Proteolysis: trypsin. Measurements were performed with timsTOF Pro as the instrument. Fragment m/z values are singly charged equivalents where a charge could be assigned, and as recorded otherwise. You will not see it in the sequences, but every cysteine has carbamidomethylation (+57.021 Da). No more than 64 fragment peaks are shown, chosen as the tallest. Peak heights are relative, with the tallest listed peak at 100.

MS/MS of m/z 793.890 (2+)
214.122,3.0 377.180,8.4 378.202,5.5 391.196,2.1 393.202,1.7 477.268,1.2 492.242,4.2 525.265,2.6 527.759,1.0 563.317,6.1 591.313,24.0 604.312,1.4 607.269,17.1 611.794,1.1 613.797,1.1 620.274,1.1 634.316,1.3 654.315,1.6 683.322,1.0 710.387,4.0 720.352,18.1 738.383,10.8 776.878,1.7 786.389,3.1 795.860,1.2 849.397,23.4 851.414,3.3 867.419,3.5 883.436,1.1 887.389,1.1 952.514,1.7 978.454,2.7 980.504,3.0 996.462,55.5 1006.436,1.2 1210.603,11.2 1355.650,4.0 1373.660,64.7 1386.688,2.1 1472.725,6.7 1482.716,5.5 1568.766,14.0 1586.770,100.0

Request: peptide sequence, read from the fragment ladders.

The neutral mass of the precursor (m/z 793.890, 2+) is 1585.765 Da.

y series (read from the C-terminus; start 19.018, water plus a proton):
y 391.196: +372.178 = tentatively W + W
y 492.242: +101.046 = T
y 607.269: +115.027 = D
y 720.352: +113.083 = L/I
y 849.397: +129.045 = E
y 996.462: +147.065 = F
y 1210.603: +214.141 = tentatively L/I + T, order unknown
y 1373.660: +163.057 = Y
y 1472.725: +99.065 = V
Subtracting the last y ion from MH+: 114.05 = N

Beginning at a proton (1.007), read the b ions from the N-terminus:
b2 214.122: +213.115 = tentatively G + R, or N + V, order unknown
b3 377.180: +163.058 = Y
b 591.313: +214.133 = tentatively L/I + T, order unknown
b 738.383: +147.070 = F
b 867.419: +129.036 = E
b 980.504: +113.085 = L/I

That gives NVY<gap 214.133>FELDT<gap 372.178>; these steps do not settle the rest. Any L could be I.

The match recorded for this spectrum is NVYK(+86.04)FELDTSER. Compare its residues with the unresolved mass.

The gap of 214.133 is K(+86.04), calculated 214.132.
The gap of 372.178 is SER, calculated 372.176.
Its calculated mass is 1585.762 Da, and the precursor gives 1585.765.

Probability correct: 90%
Identified fragments: parent = 1586.770 | y10 = 1373.660 | y8 = 996.462 | b4 = 591.313 | y7 = 849.397 | y6 = 720.352 | y5 = 607.269 | y9 = 1210.603 | b5 = 738.383 | b3 = 377.180 | y11 = 1472.725 | a4 = 563.317 | YK(+86.04) internal = 378.202 | y4 = 492.242 | y10-H2O = 1355.650 | a5 = 710.387 | b6 = 867.419 | b2 = 214.122 | b7 = 980.504 | y8-H2O = 978.454 | y3 = 391.196 | a7 = 952.514 | YK(+86.04)FE internal = 654.315 | VYK(+86.04) internal = 477.268